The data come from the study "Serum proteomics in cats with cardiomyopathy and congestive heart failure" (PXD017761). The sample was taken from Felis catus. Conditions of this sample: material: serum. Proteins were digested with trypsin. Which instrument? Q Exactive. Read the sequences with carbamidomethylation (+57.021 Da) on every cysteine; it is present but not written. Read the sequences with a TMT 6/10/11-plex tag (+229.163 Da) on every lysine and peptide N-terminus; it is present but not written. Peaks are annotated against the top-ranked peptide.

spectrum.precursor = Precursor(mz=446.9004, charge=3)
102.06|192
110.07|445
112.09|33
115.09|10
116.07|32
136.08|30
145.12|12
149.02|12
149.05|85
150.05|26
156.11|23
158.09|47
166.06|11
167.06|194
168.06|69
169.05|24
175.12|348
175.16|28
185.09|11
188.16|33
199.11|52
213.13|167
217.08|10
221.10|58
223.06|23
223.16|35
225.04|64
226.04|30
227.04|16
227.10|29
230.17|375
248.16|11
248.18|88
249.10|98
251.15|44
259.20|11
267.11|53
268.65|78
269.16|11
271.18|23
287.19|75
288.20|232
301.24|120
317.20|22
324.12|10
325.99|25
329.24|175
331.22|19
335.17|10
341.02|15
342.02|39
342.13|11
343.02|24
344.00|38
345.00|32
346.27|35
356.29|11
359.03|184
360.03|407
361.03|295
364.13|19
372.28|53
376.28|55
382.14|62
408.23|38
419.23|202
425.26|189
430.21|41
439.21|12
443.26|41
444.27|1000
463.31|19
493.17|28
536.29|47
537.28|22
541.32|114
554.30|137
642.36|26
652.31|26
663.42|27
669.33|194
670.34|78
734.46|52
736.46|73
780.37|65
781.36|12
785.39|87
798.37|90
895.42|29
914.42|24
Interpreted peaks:
175.12: y1 +R
288.20: y2 +L
425.26: y3 +H
213.13: y3²⁺
554.30: y4 +E
669.33: y5 +D
335.17: y5²⁺
798.37: y6 +E
895.42: y7 +P
329.24: b1 +V
444.27: b2 +D
541.32: b3 +P
785.39: b5 +ED
914.42: b6 +E
158.09: y1-NH3
271.18: y2-NH3
408.23: y3-NH3
536.29: y4-H2O
268.65: y4-H2O²⁺
652.31: y5-NH3
780.37: y6-H2O
439.21: y7-H2O²⁺
301.24: a1
199.11: int. PE-CO
223.16: int. HL-CO
227.10: int. PE
249.10: int. EH-H2O
251.15: int. HL
267.11: int. EH
324.12: int. DPE-H2O
342.13: int. DPE
364.13: int. DEH-H2O
382.14: int. DEH
102.06: Imm-E
110.07: Imm-H
112.09: Imm-R-NH3
230.17: cleaved tag
Peptide call: VDPEDEHLR
Match probability: 99%
Monoisotopic mass: 1337.6778 Da; Cleavages seen: 8 of 8; Measured neutral mass: 1337.679 Da